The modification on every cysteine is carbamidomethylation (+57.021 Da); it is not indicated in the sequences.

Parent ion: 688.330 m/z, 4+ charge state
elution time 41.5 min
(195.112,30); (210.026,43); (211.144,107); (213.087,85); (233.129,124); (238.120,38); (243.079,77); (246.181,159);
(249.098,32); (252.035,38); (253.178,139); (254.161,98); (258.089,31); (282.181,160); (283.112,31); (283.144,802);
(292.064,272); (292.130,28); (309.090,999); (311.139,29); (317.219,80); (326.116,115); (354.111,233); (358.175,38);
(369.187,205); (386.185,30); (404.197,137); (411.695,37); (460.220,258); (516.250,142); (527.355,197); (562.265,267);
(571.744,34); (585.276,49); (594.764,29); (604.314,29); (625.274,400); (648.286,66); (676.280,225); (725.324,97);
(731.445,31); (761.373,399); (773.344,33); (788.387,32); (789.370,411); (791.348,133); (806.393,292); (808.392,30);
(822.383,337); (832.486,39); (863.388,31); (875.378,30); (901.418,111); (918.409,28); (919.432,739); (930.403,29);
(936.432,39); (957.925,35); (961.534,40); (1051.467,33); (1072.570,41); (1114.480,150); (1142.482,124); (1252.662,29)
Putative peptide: YFDGSGGNNHALQHYQETGFPLAVK - high
Mods: none | Explained intensity: 16% | Cleavages seen: 8 of 24 | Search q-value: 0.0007 | Residues the ladder does not order: Y1-F2, D3-H14, Y15-Q16, G19-F20, P21-L22, V24-K25
Peak annotations:
ion	m/z
y2	246.181
y3	317.219
y5	527.355
y7	731.445
y8	832.486
y9	961.534
y11	1252.662
b2	311.139
y10-NH3	1072.570
a2	283.144

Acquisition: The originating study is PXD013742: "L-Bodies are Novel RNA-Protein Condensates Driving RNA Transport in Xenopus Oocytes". Organism: Xenopus laevis. Experimental condition: material: oocyte lysate, cross-linked, size-exclusion void-volume fractions; time: stage II oocyte. Peptides were generated by digestion with trypsin. What were the spectra measured on? Q Exactive.